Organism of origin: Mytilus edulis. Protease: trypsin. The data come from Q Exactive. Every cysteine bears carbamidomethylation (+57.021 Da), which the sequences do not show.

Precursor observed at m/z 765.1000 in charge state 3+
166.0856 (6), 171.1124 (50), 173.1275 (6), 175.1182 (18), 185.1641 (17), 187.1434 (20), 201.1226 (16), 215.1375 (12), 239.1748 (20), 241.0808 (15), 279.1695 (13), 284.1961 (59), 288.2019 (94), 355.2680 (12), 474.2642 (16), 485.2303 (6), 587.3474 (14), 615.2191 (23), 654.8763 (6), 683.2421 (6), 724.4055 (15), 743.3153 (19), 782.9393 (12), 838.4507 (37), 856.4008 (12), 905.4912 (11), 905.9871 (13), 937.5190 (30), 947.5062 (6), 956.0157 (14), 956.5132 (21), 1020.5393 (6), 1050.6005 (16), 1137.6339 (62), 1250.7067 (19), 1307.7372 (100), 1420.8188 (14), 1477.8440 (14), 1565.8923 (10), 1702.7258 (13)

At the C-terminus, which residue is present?
R, arginine.

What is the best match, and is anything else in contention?
VALVTGSTSGIGLSIVNHLADLR 99%

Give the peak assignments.
171.1124  b2
173.1275  internal VT-CO
175.1182  y1
201.1226  internal VT
284.1961  b3
288.2019  y2
474.2642  y4
587.3474  y5
724.4055  y6
782.9393  y15++
838.4507  y7
905.4912  y18++
905.9871  y18++ isotope
937.5190  y8
947.5062  y19-NH3++
956.0157  y19++
956.5132  y19++ isotope
1050.6005  y9
1137.6339  y10
1250.7067  y11
1307.7372  y12
1420.8188  y13
1477.8440  y14

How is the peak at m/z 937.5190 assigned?
That's y8 at m/z 937.5190, in other words the last 8 residues (VNHLADLR), charge 1+.

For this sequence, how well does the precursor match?
Compared with the calculated m/z (765.1007), the error amounts to -0.9 ppm.